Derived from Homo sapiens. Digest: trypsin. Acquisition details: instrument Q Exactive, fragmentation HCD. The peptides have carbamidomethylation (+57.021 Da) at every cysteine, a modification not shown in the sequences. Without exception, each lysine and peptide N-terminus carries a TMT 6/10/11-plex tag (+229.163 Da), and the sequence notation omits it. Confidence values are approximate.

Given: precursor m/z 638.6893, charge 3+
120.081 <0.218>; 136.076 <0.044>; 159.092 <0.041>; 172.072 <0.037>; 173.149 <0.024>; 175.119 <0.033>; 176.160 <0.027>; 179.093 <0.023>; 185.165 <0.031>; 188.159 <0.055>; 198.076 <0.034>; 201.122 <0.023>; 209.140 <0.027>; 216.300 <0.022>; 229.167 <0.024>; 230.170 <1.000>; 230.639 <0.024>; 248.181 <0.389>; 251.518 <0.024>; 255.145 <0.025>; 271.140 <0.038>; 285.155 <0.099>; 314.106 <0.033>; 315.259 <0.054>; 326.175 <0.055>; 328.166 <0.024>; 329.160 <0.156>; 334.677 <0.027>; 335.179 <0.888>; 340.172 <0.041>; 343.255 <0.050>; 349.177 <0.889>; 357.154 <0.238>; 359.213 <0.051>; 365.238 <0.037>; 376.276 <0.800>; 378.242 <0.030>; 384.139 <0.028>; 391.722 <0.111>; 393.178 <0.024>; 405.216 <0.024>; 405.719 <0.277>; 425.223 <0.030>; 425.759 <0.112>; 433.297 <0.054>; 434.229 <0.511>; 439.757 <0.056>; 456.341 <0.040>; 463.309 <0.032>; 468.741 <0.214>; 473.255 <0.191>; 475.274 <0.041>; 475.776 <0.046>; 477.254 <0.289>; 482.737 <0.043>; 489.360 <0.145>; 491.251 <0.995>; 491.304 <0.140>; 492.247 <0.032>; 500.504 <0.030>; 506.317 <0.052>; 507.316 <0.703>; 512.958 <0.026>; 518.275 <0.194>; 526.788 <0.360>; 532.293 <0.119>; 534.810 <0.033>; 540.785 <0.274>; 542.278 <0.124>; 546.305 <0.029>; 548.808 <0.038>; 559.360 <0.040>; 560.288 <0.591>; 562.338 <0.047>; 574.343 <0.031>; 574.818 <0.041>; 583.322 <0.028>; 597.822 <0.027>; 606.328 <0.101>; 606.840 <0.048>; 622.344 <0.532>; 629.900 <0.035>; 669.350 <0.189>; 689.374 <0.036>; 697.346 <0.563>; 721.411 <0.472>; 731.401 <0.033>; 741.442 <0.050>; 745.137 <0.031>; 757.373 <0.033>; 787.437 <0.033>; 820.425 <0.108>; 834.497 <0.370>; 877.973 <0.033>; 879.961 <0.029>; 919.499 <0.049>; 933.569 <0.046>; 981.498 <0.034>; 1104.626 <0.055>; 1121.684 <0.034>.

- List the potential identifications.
  ENSHLGNVLVDMK - 99%

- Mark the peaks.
  376.276 y1 | 507.316 y2 | 622.344 y3 | 721.411 y4 | 834.497 y5 | 933.569 y6 | 1104.626 y8 | 359.213 b1 | 473.255 b2 | 560.288 b3 | 697.346 b4 | 349.177 b4^2 | 405.719 b5^2 | 434.229 b6^2 | 981.498 b7 | 491.251 b7^2 | 540.785 b8^2 | 542.278 b3-H2O | 340.172 b4-H2O^2 | 425.223 b6-H2O^2 | 482.737 b7-NH3^2 | 532.293 a3 | 669.350 a4 | 172.072 int. GN | 271.140 int. GNV | 285.155 int. LGN | 230.170 cleaved tag

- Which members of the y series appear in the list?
  y1, y2, y3, y4, y5, y6 and y8.

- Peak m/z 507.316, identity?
  m/z 507.316 is assigned as y2, that is, the last 2 residues (MK), charge 1+.

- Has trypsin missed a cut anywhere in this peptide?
  There are none.

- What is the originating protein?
  Multivesicular body subunit 12B (MVB12B, Q9H7P6), residues 103 to 115.